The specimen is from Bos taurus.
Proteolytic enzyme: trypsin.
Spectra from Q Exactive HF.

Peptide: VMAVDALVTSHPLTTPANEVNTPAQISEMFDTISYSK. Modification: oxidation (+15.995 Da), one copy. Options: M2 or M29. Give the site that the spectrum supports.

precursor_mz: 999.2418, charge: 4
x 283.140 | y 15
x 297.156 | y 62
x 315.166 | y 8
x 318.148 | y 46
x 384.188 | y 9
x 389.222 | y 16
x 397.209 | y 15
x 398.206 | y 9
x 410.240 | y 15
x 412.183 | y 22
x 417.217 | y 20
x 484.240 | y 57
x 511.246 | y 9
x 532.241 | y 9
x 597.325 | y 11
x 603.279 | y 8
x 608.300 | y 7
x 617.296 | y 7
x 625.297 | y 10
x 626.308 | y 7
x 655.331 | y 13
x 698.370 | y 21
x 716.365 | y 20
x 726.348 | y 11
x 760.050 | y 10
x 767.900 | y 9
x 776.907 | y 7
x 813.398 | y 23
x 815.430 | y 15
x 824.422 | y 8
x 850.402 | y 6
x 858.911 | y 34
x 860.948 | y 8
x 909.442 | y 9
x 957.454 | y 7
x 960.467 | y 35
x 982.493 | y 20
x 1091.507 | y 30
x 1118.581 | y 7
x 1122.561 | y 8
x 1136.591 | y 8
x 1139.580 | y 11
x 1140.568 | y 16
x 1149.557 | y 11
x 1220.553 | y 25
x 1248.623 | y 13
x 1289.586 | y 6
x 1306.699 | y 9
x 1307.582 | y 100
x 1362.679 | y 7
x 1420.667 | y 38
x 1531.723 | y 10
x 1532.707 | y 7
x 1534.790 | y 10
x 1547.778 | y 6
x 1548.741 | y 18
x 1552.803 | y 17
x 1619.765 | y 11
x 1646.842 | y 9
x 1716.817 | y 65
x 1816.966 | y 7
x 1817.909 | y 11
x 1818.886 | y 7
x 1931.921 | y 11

Localized to M2: VM(+15.99)AVDALVTSHPLTTPANEVNTPAQISEMFDTISYSK. M2 fits b3 at 318.148, y11 at 1307.582 and y15 at 1716.817; the alternative, M29, fails to.

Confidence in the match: firm, 99%
Marked peaks:
1307.582 y11
1716.817 y15
297.156 int PAQ
484.240 y4
318.148 b3
1420.667 y12
960.467 y8
858.911 y15^2+
1091.507 y9
1220.553 y10
813.398 y7
412.183 int PANE
698.370 y6
716.365 b7
982.493 b19^2+
417.217 b4
1552.803 b15
1140.568 b11
389.222 a4
397.209 y3
815.430 b8
283.140 int PAN
410.240 int PAQI
1619.765 y14
597.325 y5
1817.909 b18-NH3
1931.921 y17
1139.580 b22^2+
1534.790 b15-H2O
625.297 int PANEVN
909.442 y16^2+
767.900 b15-H2O^2+
532.241 b5
384.188 int TPAN
398.206 int TPAQ
315.166 int VNT
603.279 b6
1122.561 b11-H2O
860.948 b17^2+
957.454 y17-H2O^2+
776.907 b15^2+
850.402 y15-NH3^2+